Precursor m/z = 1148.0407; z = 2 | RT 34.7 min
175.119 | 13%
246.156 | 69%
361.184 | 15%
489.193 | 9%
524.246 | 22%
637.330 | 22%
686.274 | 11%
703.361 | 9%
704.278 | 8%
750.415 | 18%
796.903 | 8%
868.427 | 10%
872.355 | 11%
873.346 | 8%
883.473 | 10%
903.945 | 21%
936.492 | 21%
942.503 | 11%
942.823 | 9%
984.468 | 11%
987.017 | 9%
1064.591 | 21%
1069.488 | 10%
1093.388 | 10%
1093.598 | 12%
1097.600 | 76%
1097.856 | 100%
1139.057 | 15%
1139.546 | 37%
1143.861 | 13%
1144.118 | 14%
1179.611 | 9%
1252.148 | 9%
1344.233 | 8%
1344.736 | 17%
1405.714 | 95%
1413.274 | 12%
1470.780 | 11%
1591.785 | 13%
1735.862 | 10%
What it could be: {"ASTNDAGSWPEDKWLLYDAR": 0.99}
Modifications: none
Calculated monoisotopic mass: 2294.0604 Da
Precursor error: +2.8 ppm
Matched intensity: 51%
Bonds covered: 13 of 19
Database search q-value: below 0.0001
From protein: exo-alpha-sialidase (Amuc_1835, B2UN42)
Protein positions: 612-631
Protein's organism: Akkermansia muciniphila
Annotated peaks:
* 175.119 = y_1
* 246.156 = y_2
* 361.184 = y_3
* 489.193 = b_5
* 524.246 = y_4
* 637.330 = y_5
* 686.274 = b_8-H2O
* 703.361 = y_11^2
* 704.278 = b_8
* 750.415 = y_6
* 868.427 = y_14^2
* 872.355 = b_9-H2O
* 873.346 = b_9-NH3
* 903.945 = y_15^2
* 936.492 = y_7
* 1064.591 = y_8
* 1179.611 = y_9
* 1405.714 = y_11
* 1591.785 = y_12
* 1735.862 = y_14

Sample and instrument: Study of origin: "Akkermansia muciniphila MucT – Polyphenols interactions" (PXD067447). Species sampled: Akkermansia muciniphila ATCC BAA-835. Sample conditions: strain: MucT (ATCC BAA-835); material: cells; medium: basal medium; treatment: vehicle control; time: 21 h. The sample was digested using trypsin. How were the spectra acquired? On Orbitrap Exploris 480, using HCD.